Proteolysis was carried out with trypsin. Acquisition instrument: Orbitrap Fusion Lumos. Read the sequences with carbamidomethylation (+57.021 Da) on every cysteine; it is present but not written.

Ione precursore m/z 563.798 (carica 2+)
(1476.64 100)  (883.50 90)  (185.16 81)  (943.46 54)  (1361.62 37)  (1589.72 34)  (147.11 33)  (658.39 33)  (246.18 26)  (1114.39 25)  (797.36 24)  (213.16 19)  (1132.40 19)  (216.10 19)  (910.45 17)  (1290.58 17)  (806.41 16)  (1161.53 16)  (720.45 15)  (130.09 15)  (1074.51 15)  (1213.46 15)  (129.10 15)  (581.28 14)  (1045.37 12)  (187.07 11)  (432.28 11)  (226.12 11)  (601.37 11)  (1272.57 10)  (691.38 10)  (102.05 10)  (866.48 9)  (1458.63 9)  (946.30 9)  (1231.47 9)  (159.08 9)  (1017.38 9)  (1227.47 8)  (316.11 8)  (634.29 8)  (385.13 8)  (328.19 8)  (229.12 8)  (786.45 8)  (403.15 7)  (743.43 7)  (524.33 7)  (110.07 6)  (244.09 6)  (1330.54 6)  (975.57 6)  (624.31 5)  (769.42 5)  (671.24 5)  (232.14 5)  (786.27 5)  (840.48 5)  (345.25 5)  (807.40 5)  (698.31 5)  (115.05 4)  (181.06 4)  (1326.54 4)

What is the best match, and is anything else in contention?
#1 GGEPQGPPFIK	confident

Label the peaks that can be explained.
y8: 883.50
y1: 147.11
y6: 658.39
a3: 216.10
y1-NH3: 130.09
y1-H2O: 129.10
y5: 601.37
imm(E): 102.05
y8-NH3: 866.48
y7: 786.45
b3: 244.09
internal-PQGPPF: 624.31
y7-NH3: 769.42
b2: 115.05

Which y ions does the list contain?
y1, y5, y6, y7 and y8.